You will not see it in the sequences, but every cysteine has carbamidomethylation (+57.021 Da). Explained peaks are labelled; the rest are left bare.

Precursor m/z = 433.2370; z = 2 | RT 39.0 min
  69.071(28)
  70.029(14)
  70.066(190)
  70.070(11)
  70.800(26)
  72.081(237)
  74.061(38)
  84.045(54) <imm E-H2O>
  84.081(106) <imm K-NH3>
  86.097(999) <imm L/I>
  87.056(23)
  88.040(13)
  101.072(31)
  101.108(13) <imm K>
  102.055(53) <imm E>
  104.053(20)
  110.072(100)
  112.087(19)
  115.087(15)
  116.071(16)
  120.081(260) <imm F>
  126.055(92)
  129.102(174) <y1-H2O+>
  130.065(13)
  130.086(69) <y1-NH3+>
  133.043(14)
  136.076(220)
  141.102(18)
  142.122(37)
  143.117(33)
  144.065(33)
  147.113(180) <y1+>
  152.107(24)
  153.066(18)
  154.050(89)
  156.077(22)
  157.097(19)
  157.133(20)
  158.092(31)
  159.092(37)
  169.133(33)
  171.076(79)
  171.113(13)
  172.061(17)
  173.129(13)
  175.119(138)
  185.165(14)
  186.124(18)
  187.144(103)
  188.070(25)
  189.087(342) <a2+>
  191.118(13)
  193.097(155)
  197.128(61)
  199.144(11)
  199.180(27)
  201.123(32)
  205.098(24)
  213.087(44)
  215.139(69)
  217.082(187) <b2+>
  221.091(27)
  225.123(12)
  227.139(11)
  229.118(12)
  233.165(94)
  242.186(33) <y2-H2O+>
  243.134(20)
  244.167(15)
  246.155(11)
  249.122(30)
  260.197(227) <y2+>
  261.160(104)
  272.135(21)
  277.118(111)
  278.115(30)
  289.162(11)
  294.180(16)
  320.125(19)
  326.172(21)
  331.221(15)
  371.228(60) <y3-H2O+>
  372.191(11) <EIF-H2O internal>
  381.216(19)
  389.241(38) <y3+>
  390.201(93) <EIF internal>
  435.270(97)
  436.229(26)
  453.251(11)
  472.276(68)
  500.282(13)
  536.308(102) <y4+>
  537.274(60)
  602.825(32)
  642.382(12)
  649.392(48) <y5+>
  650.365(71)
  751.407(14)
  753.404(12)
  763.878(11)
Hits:
1) SEIFELK: 0.98
Modifications: none
Precursor error: +0.2 ppm
Backbone bonds with an ion: 5 of 6
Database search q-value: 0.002
Order not shown by the fragments: S1-E2
Further peaks fit a co-eluting peptide: LTLTFNR, charge 2, m/z 432.75; its peaks: y1+ 175.119, b2+ 215.139, y2+ 289.162, y3+ 436.229, y4+ 537.274, y5+ 650.365, y6+ 751.407

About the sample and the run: Species of origin: Ovis aries. Conditions of this sample: strain: hair sheep. The peptides come from proteins digested with trypsin. Data were collected on Q Exactive Plus.